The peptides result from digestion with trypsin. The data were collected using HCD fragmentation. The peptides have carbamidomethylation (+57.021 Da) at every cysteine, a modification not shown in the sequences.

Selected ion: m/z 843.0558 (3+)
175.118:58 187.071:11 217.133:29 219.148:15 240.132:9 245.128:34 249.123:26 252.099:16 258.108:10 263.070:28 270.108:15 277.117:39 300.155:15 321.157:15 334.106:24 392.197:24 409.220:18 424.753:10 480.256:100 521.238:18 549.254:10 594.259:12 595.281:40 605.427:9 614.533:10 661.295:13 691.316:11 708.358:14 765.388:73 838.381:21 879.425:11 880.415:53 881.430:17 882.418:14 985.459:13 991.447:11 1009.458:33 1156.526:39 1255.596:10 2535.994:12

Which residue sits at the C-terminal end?
R, arginine.

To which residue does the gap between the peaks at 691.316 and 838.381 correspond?
It works out to 147.065, which fits phenylalanine (F) (residue mass 147.068).

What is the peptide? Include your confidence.
IADM(ox)FPFFEGTVFEN(deam)GIDAAYR, 0.99

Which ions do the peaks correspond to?
y1 (175.12), internal AD (187.07), internal FP-CO (217.13), internal FP (245.13), internal FE-CO (249.12), internal DAA (258.11), internal DM(ox) (263.07), internal FE (277.12), b3 (300.16), y2-NH3 (321.16), internal ADM(ox) (334.11), y3-NH3 (392.20), y3 (409.22), y4 (480.26), internal PFFE (521.24), b5 (594.26), y5 (595.28), b6 (691.32), y7 (765.39), b7 (838.38), y8 (880.42), y9-H2O (991.45), y9 (1009.46), y10 (1156.53), y11 (1255.60)

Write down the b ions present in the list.
b3, b5, b6 and b7.

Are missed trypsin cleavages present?
None.

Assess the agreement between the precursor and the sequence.
Referenced to the computed m/z of 843.0544, the error is +1.7 ppm.